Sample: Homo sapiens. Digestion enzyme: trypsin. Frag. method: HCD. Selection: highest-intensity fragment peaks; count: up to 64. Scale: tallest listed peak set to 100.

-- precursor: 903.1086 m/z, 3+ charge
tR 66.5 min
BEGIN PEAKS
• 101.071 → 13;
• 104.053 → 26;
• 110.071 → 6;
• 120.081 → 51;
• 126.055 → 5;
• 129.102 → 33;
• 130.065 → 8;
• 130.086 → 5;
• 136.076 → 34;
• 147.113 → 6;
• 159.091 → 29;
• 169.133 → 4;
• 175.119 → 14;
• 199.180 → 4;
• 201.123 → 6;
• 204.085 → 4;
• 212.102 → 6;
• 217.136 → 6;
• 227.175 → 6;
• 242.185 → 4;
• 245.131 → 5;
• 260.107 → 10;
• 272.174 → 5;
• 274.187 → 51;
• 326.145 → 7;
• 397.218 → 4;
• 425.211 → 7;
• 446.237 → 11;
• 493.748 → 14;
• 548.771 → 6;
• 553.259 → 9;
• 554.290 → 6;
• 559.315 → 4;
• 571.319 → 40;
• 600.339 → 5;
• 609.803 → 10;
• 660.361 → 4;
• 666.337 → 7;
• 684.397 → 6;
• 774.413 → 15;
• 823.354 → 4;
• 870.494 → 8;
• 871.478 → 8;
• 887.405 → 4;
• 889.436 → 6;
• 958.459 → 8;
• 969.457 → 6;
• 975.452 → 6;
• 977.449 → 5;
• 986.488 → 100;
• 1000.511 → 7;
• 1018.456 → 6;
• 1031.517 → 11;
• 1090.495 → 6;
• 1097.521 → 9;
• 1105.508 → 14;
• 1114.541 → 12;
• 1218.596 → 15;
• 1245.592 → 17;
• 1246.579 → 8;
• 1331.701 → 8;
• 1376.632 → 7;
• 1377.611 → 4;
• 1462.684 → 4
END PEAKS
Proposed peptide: IKSEN[Deamidated]GEQAFLLMMQPDNTIGDVR
Match confidence: 0.75
Close rivals: IKSENGEQ[Deamidated]AFLLMMQPDNTIGDVR - 0.20
The doubt is over which residue is modified.
Peak assignments under the best match: 101.071 -> immonium Q, 104.053 -> immonium M, 120.081 -> immonium F, 175.119 -> y1, 199.180 -> LL-CO internal, 217.136 -> LM-CO internal, 227.175 -> LL internal, 242.185 -> b2, 245.131 -> LM internal, 260.107 -> MQ internal, 274.187 -> y2, 446.237 -> y4, 493.748 -> y9^2, 548.771 -> y10-H2O^2, 553.259 -> b10^2, 559.315 -> y5, 609.803 -> b11^2, 660.361 -> y6, 666.337 -> b12^2, 774.413 -> y7, 887.405 -> b8, 889.436 -> y8, 958.459 -> b9, 969.457 -> y9-NH3, 986.488 -> y9, 1097.521 -> y10-NH3, 1105.508 -> b10, 1114.541 -> y10, 1218.596 -> b11, 1245.592 -> y11, 1331.701 -> b12, 1376.632 -> y12